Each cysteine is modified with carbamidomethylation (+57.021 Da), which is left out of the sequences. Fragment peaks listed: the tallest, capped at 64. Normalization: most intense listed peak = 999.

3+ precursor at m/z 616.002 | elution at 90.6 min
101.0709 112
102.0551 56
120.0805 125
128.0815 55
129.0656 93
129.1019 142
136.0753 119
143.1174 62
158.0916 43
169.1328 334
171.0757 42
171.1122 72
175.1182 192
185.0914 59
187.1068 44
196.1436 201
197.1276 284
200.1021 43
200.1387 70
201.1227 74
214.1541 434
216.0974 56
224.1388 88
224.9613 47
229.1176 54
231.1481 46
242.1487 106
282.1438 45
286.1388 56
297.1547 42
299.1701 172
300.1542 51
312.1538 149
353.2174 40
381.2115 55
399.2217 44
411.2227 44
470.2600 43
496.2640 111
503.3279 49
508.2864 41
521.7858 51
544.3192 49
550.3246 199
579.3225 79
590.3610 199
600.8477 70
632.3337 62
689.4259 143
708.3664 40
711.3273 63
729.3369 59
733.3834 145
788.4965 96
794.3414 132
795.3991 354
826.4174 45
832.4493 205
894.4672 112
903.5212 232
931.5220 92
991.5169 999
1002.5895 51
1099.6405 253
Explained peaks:
* 175.1182 = y1 +R
* 503.3279 = y4 +SLK
* 590.3610 = y5 +S
* 689.4259 = y6 +V
* 788.4965 = y7 +V
* 903.5212 = y8 +D
* 1002.5895 = y9 +V
* 1099.6405 = y10 +P
* 550.3246 = y10 2+
* 600.8477 = y11 2+ +T
* 216.0974 = b2 +QS
* 158.0916 = y1-NH3
* 200.1387 = y3-NH3 2+
* 297.1547 = b3-H2O
* 729.3369 = b7-H2O
* 101.0709 = a1
* 282.1438 = internal TTP-H2O
* 300.1542 = internal TTP
* 312.1538 = internal PVD
* 399.2217 = internal TTPV
* 411.2227 = internal PVDV
* 102.0551 = imm(E)
Proposed sequence: QSVETTTPVDVVSSLKR - 0.99
Modified residues: none | Calculated mass: 1844.9844 Da | Intensity explained: 29% | Cleavages seen: 10 of 16 | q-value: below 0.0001 | Observed mass: 1844.984 Da | Residues whose order the peaks leave open: Q1-S2, V3-T6, S14-K16

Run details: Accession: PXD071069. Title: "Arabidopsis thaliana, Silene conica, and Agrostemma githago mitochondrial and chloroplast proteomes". Percoll-gradient chloroplasts from rosette leaves; lysis with PreOmics iST buffer, S-trap trypsin digestion; nanoLC (EASY-nLC 1200, Aurora 25 cm C18, 160 min gradient) on Q Exactive HF, positive ESI, data-dependent top-12 MS/MS; label-free quantification. The sample: organism: Arabidopsis thaliana; strain: Col-0; material: purified chloroplasts from rosette leaves; time: about 9 weeks after sowing; medium: potting mix, short day (10 h light); extract: PreOmics iST lysis, S-trap tryptic digest. Digestion: trypsin. How were the spectra acquired? On Q Exactive HF, using HCD.